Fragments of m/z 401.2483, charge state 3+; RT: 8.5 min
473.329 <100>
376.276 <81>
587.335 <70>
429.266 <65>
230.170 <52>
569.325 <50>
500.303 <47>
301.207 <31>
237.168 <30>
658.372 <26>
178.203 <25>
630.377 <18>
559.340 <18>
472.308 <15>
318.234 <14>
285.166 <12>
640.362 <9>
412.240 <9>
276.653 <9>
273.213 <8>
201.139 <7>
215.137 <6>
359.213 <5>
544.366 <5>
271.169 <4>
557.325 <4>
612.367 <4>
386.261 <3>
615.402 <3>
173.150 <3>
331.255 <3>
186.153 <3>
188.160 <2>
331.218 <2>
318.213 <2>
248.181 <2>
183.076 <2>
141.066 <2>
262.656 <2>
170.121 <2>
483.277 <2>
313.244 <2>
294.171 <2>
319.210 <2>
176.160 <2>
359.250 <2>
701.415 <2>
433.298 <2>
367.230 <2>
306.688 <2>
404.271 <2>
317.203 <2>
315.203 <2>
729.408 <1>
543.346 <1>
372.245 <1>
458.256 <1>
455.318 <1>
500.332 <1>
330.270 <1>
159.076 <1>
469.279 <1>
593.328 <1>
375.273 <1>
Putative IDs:
* (+229.16)-AQSAAAPK(+229.16) (65%)
* (+229.16)-AQSAAPAK(+229.16) (5%)
The order of two neighbouring residues is in doubt.
Observed mass: 1200.723 Da
Assigned peaks, taking the likeliest candidate: y2 473.329, y1 376.276, b4 587.335, b2 429.266, cleaved tag 230.170, b4-H2O 569.325, b1 301.207, y2(2+) 237.168, b5 658.372, a5 630.377, a4 559.340, b5-H2O 640.362, b2-NH3 412.240, a1 273.213, y3 544.366, y4 615.402, internal-SA-H2O 141.066, y1-NH3 359.250, a6 701.415, b6 729.408, y2-H2O 455.318, internal-SA 159.076

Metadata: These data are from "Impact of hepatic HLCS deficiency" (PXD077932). The origin of the sample is Mus musculus. Sample details: run type: fraction series; material: liver; genotype: Hlcs floxed; time: 24 h fasted; tmt mix: eGFP-injected control and iCre-injected Hlcs liver knockout; fraction: 1. Enzyme: trypsin. Mass spectrometer Orbitrap Fusion Lumos, fragmentation HCD.